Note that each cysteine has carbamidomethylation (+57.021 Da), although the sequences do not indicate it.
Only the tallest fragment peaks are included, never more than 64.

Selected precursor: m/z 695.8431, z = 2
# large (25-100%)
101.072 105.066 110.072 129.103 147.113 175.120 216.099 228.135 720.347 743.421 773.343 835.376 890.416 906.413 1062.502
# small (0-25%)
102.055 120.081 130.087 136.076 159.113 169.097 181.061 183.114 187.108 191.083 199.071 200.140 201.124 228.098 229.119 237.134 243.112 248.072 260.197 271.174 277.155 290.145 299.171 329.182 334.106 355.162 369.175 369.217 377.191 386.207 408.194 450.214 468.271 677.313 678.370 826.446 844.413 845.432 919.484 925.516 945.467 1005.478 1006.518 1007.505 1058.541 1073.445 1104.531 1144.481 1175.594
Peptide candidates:
* SQLGVAN[Deamidated]GASGLCR, probability 99%
Modified residues: deamidation on N7
Theoretical neutral mass: 1389.6671 Da
Error: +3.3 ppm
Bonds covered: 7 of 13
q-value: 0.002
Source protein: Multidrug resistance protein 3 (bmr1, A0ABY3YSV2)
Residues: 409-422
Species: Streptomyces rimosus
Neutral mass: 1389.672 Da
Ions assigned: imm Q at 101.07 | y1 at 175.12 | b2-NH3 at 199.07 | b2 at 216.10 | int(GVA) at 228.14 | int(QLG) at 299.17 | b3 at 329.18 | b4-NH3 at 369.18 | b4 at 386.21 | y7 at 720.35 | y8 at 835.38 | y9 at 906.41 | y10 at 1005.48 | y11 at 1062.50 | y12 at 1175.59

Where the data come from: Sample species: Streptomyces rimosus subsp. rimosus. Conditions of this sample: material: cells. The protease here was trypsin. MS instrument: Q Exactive HF. These are deconvoluted peaks, so an ion of higher charge, the precursor included, can appear at its 1+ m/z.